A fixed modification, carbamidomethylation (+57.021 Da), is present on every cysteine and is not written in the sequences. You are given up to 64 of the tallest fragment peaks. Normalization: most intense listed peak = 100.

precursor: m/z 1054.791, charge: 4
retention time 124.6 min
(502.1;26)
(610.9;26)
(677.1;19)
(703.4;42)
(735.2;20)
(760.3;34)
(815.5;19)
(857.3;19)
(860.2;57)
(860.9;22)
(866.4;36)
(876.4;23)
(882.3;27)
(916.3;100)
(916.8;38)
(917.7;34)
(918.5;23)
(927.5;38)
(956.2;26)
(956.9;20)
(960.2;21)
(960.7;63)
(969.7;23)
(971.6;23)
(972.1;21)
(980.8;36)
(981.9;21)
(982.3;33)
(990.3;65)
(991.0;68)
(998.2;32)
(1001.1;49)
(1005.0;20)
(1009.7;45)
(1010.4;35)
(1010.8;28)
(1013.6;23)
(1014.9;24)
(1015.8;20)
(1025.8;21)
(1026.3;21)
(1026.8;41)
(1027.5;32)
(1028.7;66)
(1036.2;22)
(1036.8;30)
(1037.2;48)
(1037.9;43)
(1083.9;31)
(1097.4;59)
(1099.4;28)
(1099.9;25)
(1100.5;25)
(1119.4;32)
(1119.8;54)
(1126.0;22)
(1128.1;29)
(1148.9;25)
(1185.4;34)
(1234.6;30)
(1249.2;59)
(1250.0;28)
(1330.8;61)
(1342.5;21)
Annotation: 502.1 = y4, 1026.8 = y8, 1097.4 = y9 +A, 1099.4 = y19^2, 1234.6 = y22^2 +VAV, 1010.4 = b19^2, 1083.9 = b20^2 +F, 1119.4 = b21^2 +A, 1249.2 = b23^2 +FL, 1330.8 = b24^2 +Y, 1001.1 = b19-H2O^2
Assignment: VFLVGDYSSSAEFFVTVAVFAFLYSMGALATYIFLQNK [probable]
Modified residues: none | Elemental formula: C204H295N41O54S | Calculated monoisotopic mass: 4215.1319 Da | Backbone bonds with an ion: 9 of 37 | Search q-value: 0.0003 | Observed mass: 4215.135 Da | Order taken from the database: V1-T16, V17-V19, F22-L23, S25-L29, T31-F34, L35-K38

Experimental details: Proteins were cut into peptides with trypsin. The technique used to fragment the peptides was CID. Fragment masses are of low resolution, good to about 0.5 m/z.